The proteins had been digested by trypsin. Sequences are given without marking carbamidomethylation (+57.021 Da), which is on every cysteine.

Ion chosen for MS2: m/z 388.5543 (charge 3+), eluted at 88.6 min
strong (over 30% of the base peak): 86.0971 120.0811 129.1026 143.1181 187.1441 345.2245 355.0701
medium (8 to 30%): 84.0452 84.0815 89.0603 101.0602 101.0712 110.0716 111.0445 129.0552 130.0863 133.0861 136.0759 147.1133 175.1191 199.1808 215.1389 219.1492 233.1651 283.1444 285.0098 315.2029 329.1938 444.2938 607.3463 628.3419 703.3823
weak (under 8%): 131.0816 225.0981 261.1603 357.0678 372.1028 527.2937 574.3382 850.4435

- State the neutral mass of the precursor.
  Neutral mass: 1162.641 Da; formula: (m/z − 1.00728) × 3.

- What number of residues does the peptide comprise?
  Length: 10 residues.

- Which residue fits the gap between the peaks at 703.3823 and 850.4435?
  The gap equals 147.0612 and corresponds to phenylalanine (F), which has a residue mass of 147.0684.

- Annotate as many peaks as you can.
  147.1133 = y(1) +K, 315.2029 = y(3) +PA, 574.3382 = y(5) +MK, 703.3823 = y(6) +E, 850.4435 = y(7) +F, 215.1389 = b(2) +TL, 129.1026 = y(1)-H2O, 130.0863 = y(1)-NH3, 187.1441 = a(2), 84.0452 = imm. E-H2O, 84.0815 = imm. K-NH3, 86.0971 = imm. L/I, 120.0811 = imm. F

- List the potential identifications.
  TLVFEMKPAK
Match confidence: firm, 99%
Other candidates: n/a